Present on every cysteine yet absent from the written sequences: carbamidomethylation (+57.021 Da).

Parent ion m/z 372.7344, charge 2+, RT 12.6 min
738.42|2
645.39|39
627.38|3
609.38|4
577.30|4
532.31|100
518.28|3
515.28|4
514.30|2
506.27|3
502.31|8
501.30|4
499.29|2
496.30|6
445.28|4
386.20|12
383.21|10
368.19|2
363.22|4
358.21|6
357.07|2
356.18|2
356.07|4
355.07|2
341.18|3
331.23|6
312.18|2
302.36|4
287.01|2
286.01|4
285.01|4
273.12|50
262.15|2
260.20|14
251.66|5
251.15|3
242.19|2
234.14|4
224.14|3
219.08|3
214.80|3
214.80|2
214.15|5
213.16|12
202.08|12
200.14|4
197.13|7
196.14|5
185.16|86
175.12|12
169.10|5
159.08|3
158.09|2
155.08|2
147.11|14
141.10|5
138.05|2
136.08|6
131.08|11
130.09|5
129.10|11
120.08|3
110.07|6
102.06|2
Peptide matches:
1) VISNALK, probability 0.99
Molecular formula: C33H61N9O10
Error: +0.1 ppm
Explained intensity: 66%
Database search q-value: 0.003
Measured neutral mass: 743.454 Da
Specificity: one end was not made by the enzyme
Residues the ladder does not order: none
Marked peaks:
- 147.11: y1
- 260.20: y2
- 331.23: y3
- 445.28: y4
- 532.31: y5
- 645.39: y6
- 213.16: b2
- 129.10: y1-H2O
- 130.09: y1-NH3
- 242.19: y2-H2O
- 514.30: y5-H2O
- 515.28: y5-NH3
- 627.38: y6-H2O
- 185.16: a2
- 202.08: int(SN)
- 273.12: int(SNA)
- 386.20: int(ISNA)

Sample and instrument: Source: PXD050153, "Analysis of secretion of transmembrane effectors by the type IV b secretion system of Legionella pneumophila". The origin of the sample is Legionella pneumophila. Peptides were generated by digestion with trypsin. Run on Q Exactive, fragmented with HCD.